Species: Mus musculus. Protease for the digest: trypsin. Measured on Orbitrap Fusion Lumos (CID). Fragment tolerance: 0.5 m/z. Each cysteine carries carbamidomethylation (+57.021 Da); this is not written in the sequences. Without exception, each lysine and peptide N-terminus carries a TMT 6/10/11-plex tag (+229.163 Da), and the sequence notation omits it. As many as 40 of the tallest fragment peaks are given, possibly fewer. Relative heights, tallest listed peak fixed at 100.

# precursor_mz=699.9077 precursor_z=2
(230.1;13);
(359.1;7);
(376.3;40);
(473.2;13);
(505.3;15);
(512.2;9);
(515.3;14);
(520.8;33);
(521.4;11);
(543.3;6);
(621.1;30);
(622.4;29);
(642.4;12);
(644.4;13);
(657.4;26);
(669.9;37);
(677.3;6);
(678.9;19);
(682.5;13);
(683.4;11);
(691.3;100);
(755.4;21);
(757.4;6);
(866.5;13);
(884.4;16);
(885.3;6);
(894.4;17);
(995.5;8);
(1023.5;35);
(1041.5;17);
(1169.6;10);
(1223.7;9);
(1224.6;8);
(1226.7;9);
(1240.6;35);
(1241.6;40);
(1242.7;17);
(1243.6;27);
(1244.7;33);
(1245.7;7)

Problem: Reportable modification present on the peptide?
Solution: None.

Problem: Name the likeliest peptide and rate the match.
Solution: {"ERELHEK": "99%"}

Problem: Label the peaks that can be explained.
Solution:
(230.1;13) [?];
(359.1;7) [b1];
(376.3;40) [y1];
(473.2;13) [?];
(505.3;15) [y2];
(512.2;9) [?];
(515.3;14) [b2];
(520.8;33) [y6(2+)];
(521.4;11) [?];
(543.3;6) [?];
(621.1;30) [?];
(622.4;29) [?];
(642.4;12) [y3];
(644.4;13) [b3];
(657.4;26) [?];
(669.9;37) [?];
(677.3;6) [?];
(678.9;19) [?];
(682.5;13) [?];
(683.4;11) [?];
(691.3;100) [p-18(2+)];
(755.4;21) [y4];
(757.4;6) [b4];
(866.5;13) [y5-18 or a5];
(884.4;16) [y5];
(885.3;6) [y5 isotope];
(894.4;17) [b5];
(995.5;8) [a6];
(1023.5;35) [b6];
(1041.5;17) [?];
(1169.6;10) [?];
(1223.7;9) [?];
(1224.6;8) [?];
(1226.7;9) [?];
(1240.6;35) [?];
(1241.6;40) [?];
(1242.7;17) [?];
(1243.6;27) [?];
(1244.7;33) [?];
(1245.7;7) [?]

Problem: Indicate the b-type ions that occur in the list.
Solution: b1, b2, b3, b4, b5 and b6.